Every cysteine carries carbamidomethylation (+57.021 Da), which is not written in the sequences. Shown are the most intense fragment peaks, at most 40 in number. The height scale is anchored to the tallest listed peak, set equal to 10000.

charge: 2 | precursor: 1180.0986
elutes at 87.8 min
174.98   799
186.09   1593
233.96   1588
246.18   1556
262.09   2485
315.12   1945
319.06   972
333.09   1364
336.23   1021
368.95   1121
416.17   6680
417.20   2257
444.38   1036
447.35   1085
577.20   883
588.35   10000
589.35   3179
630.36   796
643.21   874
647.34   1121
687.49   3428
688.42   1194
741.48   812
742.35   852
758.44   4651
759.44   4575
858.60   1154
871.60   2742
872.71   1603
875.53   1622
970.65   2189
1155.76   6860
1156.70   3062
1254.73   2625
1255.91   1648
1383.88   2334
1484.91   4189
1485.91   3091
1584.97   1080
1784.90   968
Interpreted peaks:
* 246.18 = y_2
* 416.17 = y_4
* 588.35 = y_6
* 687.49 = y_7
* 758.44 = y_8
* 871.60 = y_9
* 970.65 = y_10
* 1155.76 = y_12
* 1254.73 = y_13
* 1383.88 = y_14
* 1484.91 = y_15
* 262.09 = b_2
* 319.06 = b_3
* 447.35 = b_4
* 647.34 = b_6
* 875.53 = b_8
* 741.48 = y_8-17
* 630.36 = b_6-17
* 1584.97 = b_15-17
* 417.20 = y_4+i
* 589.35 = y_6+i
* 688.42 = y_7+i
* 872.71 = y_9+i
* 1156.70 = y_12+i
* 1255.91 = y_13+i
* 1485.91 = y_15+i
Candidates:
#1 NFGQEAEVTEVGQVLAVGDGIAR, 99%
Mods: none; Molecular formula: C101H163N29O36; Intensity explained: 79%; Backbone bonds with an ion: 15 of 22; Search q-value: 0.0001; Taxon: Methylorubrum extorquens; Stretches of unproven order: N1-F2, E5-A6, E7-V8, G12-Q13, G18-D19, G20-I21, A22-R23

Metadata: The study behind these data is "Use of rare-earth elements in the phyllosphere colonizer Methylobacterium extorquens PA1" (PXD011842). Taxon: Methylorubrum extorquens PA1. Recorded for this sample: strain: PA1; material: bacterial cells; setting: in planta (Arabidopsis thaliana phyllosphere). The digest was prepared with trypsin. These are HCD spectra acquired on Orbitrap Fusion. The fragment scans are low resolution (about ±0.5 m/z).